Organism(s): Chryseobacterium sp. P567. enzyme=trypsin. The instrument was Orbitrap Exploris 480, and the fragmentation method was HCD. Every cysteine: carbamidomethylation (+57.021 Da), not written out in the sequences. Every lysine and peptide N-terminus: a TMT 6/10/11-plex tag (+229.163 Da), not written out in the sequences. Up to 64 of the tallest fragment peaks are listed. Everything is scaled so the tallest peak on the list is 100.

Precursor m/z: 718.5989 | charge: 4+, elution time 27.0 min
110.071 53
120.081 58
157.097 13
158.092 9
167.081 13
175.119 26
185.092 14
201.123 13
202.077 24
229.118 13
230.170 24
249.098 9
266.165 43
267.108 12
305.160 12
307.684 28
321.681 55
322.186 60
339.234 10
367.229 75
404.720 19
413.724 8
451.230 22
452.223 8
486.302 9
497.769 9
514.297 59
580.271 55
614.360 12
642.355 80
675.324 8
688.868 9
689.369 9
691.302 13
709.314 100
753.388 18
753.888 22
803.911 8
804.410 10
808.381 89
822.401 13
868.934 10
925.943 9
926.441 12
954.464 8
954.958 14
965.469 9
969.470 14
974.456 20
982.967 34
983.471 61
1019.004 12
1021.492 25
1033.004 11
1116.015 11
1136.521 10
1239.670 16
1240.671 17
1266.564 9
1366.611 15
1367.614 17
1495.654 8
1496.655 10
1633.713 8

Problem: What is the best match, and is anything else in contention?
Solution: HFQPSVSVQHETEDGGVVEEEFR, 0.99

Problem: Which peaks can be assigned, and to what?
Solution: {"y5": 709.31, "y6": 808.38, "b3": 642.36, "b1": 367.23, "b16++ M+1": 983.47, "y2": 322.19, "b2": 514.30, "immonium F": 120.08, "y4": 580.27, "b3++": 321.68, "immonium H": 110.07, "b16++": 982.97, "y1": 175.12, "y9": 1021.49, "intact tag": 230.17, "y3": 451.23, "b11++ M+1": 753.89, "b16-NH3++": 974.46, "b5-H2O++": 404.72, "b11++": 753.39, "y12 M+1": 1367.61, "b9 M+1": 1240.67, "b9": 1239.67, "y12": 1366.61, "internal PS": 185.09, "b15++ M+1": 954.96, "internal VE-CO": 201.12, "internal VE": 229.12, "internal PS-H2O": 167.08, "internal GV": 157.10, "y5-H2O": 691.30, "internal HE": 267.11, "a3": 614.36, "y2-NH3": 305.16, "b14++ M+1": 926.44, "a1": 339.23, "y13 M+1": 1496.66, "y10": 1136.52, "b12++ M+1": 804.41, "b10++ M+1": 689.37, "a2": 486.30, "b10++": 688.87, "y1-NH3": 158.09, "internal HE-H2O": 249.10, "b14++": 925.94, "b7-H2O++": 497.77, "b12++": 803.91, "y13": 1495.65, "b5++": 413.72, "b15++": 954.46, "internal SVQH": 452.22}

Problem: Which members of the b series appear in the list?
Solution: b1, b2, b3, b5, b9, b10, b11, b12, b14, b15 and b16.

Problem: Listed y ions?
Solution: y1, y2, y3, y4, y5, y6, y9, y10, y12 and y13.